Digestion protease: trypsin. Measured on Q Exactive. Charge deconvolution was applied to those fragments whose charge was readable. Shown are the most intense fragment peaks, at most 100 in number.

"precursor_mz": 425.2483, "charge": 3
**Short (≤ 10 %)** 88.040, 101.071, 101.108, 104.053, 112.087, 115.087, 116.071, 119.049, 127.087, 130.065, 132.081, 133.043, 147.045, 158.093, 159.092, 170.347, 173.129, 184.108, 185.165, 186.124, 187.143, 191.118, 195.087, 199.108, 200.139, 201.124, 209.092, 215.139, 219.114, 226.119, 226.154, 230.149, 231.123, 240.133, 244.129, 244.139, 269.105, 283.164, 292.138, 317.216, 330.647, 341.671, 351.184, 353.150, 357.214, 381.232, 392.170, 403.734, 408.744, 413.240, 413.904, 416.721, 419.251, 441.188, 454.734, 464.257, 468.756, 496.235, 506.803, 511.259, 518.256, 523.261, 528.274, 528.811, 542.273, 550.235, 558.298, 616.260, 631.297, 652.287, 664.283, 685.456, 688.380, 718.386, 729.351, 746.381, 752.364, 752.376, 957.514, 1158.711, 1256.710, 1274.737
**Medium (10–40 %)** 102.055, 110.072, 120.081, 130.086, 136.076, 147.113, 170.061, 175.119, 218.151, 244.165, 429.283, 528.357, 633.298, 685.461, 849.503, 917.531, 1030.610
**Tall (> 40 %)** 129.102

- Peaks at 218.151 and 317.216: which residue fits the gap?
  The peaks are 99.065 apart, matching valine (V) with residue mass 99.068.

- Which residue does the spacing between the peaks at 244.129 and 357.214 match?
  The peaks are 113.085 apart, matching leucine or isoleucine (L/I) with residue mass 113.084.

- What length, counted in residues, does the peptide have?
  Its length is 11 residues.

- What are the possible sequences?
  DKLTKEEIVAK (confidence 95%)

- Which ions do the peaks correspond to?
  - a1, 88.040
- imm. K, 101.108
- imm. E, 102.055
- y1-H2O, 129.102
- y1-NH3, 130.086
- y1, 147.113
- y2-H2O, 200.139
- y2-NH3, 201.124
- y2, 218.151
- b2-H2O, 226.119
- b2, 244.129
- y3, 317.216
- b3, 357.214
- y7++, 408.744
- precursor-H2O+++, 419.251
- y9-H2O++, 506.803
- y6, 688.380
- y8, 917.531
- b8, 957.514
- y9, 1030.610
- y10, 1158.711

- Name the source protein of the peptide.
  Uncharacterized protein (NEMVEDRAFT_v1g248130, A7SYQ0), residues 124 to 134.

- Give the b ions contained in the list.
  b2, b3 and b8.